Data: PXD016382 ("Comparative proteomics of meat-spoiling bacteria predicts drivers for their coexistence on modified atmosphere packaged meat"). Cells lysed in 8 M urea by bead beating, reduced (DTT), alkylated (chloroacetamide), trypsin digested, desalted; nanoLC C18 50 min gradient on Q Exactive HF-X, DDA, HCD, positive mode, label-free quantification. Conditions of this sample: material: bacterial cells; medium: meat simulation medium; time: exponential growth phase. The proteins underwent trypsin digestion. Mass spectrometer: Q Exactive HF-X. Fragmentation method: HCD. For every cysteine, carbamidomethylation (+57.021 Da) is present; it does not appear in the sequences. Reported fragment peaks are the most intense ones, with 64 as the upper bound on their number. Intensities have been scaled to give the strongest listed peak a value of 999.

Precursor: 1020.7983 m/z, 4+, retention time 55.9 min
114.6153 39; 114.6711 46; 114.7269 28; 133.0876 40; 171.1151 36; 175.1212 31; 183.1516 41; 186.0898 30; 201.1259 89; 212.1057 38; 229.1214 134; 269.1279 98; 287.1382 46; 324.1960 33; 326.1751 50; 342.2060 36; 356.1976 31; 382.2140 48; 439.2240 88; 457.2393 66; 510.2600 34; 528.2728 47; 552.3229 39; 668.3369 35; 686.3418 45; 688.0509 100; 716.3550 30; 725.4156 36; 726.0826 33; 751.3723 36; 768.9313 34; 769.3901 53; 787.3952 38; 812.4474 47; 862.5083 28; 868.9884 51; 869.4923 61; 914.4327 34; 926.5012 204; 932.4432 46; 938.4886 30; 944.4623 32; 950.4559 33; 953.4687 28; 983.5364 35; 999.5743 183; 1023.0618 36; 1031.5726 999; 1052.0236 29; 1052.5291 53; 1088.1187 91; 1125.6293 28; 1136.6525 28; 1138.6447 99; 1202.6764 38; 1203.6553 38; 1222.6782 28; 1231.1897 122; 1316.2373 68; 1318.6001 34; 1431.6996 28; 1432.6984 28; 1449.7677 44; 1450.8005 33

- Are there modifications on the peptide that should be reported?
  Reportable modification: yes; oxidation on M35.

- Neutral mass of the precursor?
  Taking the proton mass 1.00728 off the m/z and then multiplying by 4 gives 4079.164 Da.

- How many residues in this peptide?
  Length: 39 residues.

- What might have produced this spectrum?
  EVLDAGTTYGNQSIGLGQTIPIDLSSPNIAKPISM[Oxidation]GHLR, probability 99%

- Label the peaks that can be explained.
  y1 175.1212
y6 716.3550
y8 926.5012
y10 1125.6293
y13 2+ 725.4156
y14 2+ 768.9313
y15 2+ 812.4474
y16 2+ 868.9884
y19 2+ 1031.5726
y19 3+ 688.0509
y20 2+ 1088.1187
y21 2+ 1138.6447
y22 2+ 1202.6764
y23 2+ 1231.1897
y25 2+ 1316.2373
b2 229.1214
b3 342.2060
b4 457.2393
b5 528.2728
b7 686.3418
b8 787.3952
b9 950.4559
y19-CH4SO 2+ 999.5743
y19-NH3 2+ 1023.0618
y23-NH3 2+ 1222.6782
b3-H2O 324.1960
b4-H2O 439.2240
b5-H2O 510.2600
b7-H2O 668.3369
b8-H2O 769.3901
b9-H2O 932.4432
b13-H2O 1318.6001
b14-H2O 1431.6996
a2 201.1259
int. IG 171.1151
int. GQ 186.0898
int. PN 212.1057
int. GQT-H2O 269.1279
int. GQT 287.1382
int. PID 326.1751
int. GLGQ 356.1976
y16 2+ isotope 869.4923
b14-H2O isotope 1432.6984

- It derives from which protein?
  Arginine--tRNA ligase (argS, A0AAW9K761, Carnobacterium maltaromaticum), residues 96 to 134.

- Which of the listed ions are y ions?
  y1, y6, y8, y10, y13, y14, y15, y16, y19, y20, y21, y22, y23 and y25.

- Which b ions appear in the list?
  b2, b3, b4, b5, b7, b8 and b9.

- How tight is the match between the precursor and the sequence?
  The calculated m/z equals 1020.7822; accordingly, the error equals +15.8 ppm.